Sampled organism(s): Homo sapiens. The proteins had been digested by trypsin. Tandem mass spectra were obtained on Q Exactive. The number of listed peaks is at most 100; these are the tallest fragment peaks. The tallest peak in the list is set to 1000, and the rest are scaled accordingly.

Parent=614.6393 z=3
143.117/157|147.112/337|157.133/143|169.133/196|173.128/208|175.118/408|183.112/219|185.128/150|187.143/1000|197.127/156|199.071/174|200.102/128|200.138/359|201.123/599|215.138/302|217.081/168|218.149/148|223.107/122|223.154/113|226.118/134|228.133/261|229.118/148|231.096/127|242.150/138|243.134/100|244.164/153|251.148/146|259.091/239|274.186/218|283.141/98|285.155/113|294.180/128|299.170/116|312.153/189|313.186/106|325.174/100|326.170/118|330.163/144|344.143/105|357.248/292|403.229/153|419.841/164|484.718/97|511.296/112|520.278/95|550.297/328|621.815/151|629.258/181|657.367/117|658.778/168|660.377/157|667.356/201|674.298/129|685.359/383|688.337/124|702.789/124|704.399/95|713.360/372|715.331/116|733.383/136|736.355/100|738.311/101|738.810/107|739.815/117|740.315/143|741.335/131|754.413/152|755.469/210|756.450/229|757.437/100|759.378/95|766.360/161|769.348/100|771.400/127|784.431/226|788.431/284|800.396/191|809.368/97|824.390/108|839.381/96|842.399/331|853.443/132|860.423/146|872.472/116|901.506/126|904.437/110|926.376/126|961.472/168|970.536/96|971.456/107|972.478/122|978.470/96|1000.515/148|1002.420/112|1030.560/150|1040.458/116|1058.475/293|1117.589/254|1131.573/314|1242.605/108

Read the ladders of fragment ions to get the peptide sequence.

The precursor's neutral mass is 1840.896 Da, given m/z 614.6393 and charge 3+.

Beginning at water plus a proton (19.018), read the y ions from the C-terminus:
y1 175.118: +156.100 = R
y2 274.186: +99.068 = V
y3 403.229: +129.043 = E
y4 550.297: +147.068 = F
y5 713.360: +163.063 = Y
y6 842.399: +129.039 = E
y7 971.456: +129.057 = E
y8 1058.475: +87.019 = S
Going from the last y ion to the whole peptide (MH+): 783.43 = an unassigned stretch

b series read N-terminus first; origin at a proton (1.007):
b? 511.296: +510.289 = an unassigned stretch
b? 685.359: +174.063 = a mass that would fit S + S
b? 784.431: +99.072 = V
b? 1000.515: +216.084 = maybe D + T, or E + S; order not shown

Result: <gap 510.289><gap 174.063>VSEEYFEVR, incomplete where a mass is shown.

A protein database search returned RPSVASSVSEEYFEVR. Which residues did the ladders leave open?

RPSVA accounts for the 510.289 gap (calc. 510.291).
SS accounts for the 174.063 gap (calc. 174.064).
Calculated mass 1840.896 Da; observed 1840.896 Da.

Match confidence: confident, 99%
Peak identities: {"y1": 175.118, "b7": 685.359, "y5": 713.360, "y6": 842.399, "y4": 550.297, "y8": 1058.475, "b8": 784.431, "y2": 274.186, "b7-H2O": 667.356, "y3": 403.229, "b10": 1000.515, "b9-H2O": 853.443, "a7": 657.367, "y8-H2O": 1040.458, "b5": 511.296, "y6-H2O": 824.390, "y7": 971.456}